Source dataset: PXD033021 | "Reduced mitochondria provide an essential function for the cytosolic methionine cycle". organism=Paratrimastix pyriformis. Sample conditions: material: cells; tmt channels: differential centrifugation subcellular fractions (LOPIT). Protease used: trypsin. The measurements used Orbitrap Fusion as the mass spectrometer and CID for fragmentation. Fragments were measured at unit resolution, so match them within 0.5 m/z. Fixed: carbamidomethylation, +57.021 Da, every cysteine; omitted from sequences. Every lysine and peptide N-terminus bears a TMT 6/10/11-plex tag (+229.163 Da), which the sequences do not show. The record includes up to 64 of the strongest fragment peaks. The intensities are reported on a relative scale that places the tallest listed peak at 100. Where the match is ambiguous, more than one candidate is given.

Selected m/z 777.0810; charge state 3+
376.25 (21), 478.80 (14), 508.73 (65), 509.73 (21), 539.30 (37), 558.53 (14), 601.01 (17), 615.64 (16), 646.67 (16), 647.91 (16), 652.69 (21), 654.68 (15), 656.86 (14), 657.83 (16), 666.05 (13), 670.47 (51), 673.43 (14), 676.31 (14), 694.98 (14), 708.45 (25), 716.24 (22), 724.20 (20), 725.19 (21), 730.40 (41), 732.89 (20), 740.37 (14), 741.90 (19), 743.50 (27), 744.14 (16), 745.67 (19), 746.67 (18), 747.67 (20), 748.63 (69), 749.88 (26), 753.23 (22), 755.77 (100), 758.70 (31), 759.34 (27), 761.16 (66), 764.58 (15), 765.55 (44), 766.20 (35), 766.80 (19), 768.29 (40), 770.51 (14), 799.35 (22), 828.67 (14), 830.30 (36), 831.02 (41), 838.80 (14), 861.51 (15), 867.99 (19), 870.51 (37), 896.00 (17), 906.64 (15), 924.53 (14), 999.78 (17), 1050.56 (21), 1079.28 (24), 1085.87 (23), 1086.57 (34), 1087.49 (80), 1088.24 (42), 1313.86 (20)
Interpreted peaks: 376.25 is y1, 539.30 is y2, 670.47 is y3, 799.35 is y4, 870.51 is y5, 764.58 is y11++, 508.73 is b7++, 558.53 is b8++, 666.05 is b10++, 730.40 is b11++, 766.20 is b12++, 830.30 is b13++, 896.00 is b14++
Putative peptide: TFARPVDVTNEAEMYK, probability 99%
Modifications: only the fixed ones | Calculated mass: 2328.2190 Da | Error: +0.9 ppm | Intensity explained: 24% | Bond coverage: 9 of 15 | Protein match: T-complex protein 1 subunit gamma (PAPYR_254, A0ABQ8UV95) | Protein's organism: Paratrimastix pyriformis | Residues the ladder does not order: T1-P5, V6-D7, T9-N10